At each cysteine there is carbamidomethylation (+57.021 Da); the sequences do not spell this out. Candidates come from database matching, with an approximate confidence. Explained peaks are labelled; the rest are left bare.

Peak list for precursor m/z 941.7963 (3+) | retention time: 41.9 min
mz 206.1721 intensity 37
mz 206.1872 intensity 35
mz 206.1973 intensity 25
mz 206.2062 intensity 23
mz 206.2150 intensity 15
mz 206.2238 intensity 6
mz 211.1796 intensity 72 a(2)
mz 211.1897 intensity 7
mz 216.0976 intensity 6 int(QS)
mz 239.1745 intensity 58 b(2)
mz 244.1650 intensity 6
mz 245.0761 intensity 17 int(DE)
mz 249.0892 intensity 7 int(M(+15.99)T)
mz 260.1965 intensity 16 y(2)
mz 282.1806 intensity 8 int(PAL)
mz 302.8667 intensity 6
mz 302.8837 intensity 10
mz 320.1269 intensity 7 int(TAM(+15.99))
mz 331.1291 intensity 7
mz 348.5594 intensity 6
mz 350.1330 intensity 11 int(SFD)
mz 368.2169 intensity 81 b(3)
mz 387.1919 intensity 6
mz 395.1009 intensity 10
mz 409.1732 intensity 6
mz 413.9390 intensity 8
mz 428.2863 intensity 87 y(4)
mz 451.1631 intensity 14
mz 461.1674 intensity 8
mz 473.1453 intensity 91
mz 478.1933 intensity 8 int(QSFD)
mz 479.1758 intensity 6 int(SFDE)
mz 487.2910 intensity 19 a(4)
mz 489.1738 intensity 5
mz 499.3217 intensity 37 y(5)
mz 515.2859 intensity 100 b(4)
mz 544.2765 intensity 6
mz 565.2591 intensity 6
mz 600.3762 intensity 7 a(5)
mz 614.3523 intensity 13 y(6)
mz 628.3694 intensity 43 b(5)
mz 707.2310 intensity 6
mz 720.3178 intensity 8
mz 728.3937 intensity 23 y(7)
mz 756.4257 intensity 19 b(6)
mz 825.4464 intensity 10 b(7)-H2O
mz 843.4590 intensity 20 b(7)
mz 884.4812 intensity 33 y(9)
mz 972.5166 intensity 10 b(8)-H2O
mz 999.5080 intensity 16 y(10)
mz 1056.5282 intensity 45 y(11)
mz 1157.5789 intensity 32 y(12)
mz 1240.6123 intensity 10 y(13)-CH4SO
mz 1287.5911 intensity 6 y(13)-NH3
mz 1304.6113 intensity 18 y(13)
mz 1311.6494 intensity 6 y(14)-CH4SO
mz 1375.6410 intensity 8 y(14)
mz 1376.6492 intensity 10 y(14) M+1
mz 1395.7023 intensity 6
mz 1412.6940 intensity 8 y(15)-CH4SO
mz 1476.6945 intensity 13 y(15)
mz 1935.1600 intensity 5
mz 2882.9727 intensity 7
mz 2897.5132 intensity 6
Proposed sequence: (+26.02)-IVEFLQSFDEITAM(+15.99)TGDGVNDAPALK - 90%
Mods: an acetaldehyde adduct on the N-terminus and oxidation on M14; Monoisotopic mass: 2822.3684 Da; Explained intensity: 70%; Bonds covered: 18 of 25; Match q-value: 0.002; Organism: Mus musculus; Neutral mass: 2822.367 Da; Order not shown by the fragments: I1-V2, F8-I11, G18-V19, P23-A24, L25-K26

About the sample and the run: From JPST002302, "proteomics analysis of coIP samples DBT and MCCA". Biological source: Mus musculus. Experimental condition: genotype: wild type; treatment: anti-MCCA antibody pull-down. Digestion enzyme: trypsin. The peptide ions were fragmented by HCD; the mass spectrometer was Q Exactive.